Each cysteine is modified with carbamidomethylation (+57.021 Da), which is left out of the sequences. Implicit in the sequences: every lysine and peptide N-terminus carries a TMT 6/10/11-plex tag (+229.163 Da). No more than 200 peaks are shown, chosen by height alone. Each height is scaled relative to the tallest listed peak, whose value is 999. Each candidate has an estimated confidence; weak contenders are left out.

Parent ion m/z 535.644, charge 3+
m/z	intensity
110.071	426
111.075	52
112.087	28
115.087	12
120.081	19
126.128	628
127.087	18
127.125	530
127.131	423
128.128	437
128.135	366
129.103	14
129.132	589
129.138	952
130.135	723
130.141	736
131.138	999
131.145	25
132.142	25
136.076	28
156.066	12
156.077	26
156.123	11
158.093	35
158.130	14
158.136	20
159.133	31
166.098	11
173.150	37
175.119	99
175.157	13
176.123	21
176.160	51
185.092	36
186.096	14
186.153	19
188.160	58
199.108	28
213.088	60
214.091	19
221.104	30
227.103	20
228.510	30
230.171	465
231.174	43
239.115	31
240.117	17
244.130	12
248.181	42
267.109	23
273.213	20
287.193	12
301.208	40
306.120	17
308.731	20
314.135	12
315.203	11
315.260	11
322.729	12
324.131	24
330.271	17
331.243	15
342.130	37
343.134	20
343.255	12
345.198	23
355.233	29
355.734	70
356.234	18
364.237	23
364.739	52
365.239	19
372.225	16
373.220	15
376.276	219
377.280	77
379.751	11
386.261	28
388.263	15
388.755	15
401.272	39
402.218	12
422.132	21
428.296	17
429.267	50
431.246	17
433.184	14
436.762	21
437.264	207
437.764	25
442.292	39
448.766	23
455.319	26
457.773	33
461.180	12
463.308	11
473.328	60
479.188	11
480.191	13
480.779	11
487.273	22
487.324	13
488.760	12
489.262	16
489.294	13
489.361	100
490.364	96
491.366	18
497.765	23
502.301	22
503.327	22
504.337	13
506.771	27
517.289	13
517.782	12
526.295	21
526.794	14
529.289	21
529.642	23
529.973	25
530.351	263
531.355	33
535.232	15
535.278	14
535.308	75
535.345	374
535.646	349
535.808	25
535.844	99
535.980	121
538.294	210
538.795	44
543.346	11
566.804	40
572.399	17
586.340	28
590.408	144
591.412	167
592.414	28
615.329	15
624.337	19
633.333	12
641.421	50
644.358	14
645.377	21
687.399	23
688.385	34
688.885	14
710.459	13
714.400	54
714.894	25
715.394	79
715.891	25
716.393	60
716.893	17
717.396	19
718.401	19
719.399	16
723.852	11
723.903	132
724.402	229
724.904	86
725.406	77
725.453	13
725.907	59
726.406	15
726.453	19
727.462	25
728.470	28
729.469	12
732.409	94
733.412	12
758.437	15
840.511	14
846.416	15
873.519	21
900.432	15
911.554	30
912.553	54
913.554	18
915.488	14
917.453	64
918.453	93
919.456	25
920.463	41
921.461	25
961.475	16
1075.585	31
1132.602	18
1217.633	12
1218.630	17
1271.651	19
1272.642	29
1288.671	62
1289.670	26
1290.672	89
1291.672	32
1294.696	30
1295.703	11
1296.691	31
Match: GKNDSDGPK
Confidence in the match: secure
Modified residues: only the fixed ones | Chemical formula: C60[13C]12H120N15[15N]3O22 | Monoisotopic mass: 1603.9138 Da | Protein: Eukaryotic translation initiation factor 1A (TIF11, P38912) | Protein positions: 15-23 | Organism: Saccharomyces cerevisiae | Stretches of unproven order: none
Marked peaks: y1 (376.276), y2 (473.328), y3 (530.351), y4 (645.377), y5 (732.409), y7 (961.475), b1 (287.193), b2^2 (322.729), b3^2 (379.751), b4 (873.519), b4^2 (437.264), b5^2 (480.779), b6 (1075.585), b6^2 (538.294), b7 (1132.602), b7^2 (566.804), b8^2 (615.329), y2-18 (455.319), y5-18 (714.400), b6-18^2 (529.289), p-18^3 (529.642), p-17^3 (529.973), p^3 (535.646), cleaved tag (230.171), reporter (126.128), reporter (127.125), reporter (127.131), reporter (128.128), reporter (128.135), reporter (129.132), reporter (129.138), reporter (130.135), reporter (130.141), reporter (131.138), reporter (131.145), reporter M+1 (132.142), cleaved tag M+1 (231.174), y1 M+1 (377.280), b4^2 M+1 (437.764), y3 M+1 (531.355), p^3 M+1 (535.980), b6^2 M+1 (538.795), y5 M+1 (733.412)

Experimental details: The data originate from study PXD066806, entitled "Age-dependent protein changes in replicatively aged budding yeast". The sample material stems from Saccharomyces cerevisiae. Recorded for this sample: strain: BY4743 (diploid); material: isolated nuclei. Cleavage enzyme: trypsin. Recorded on Q Exactive.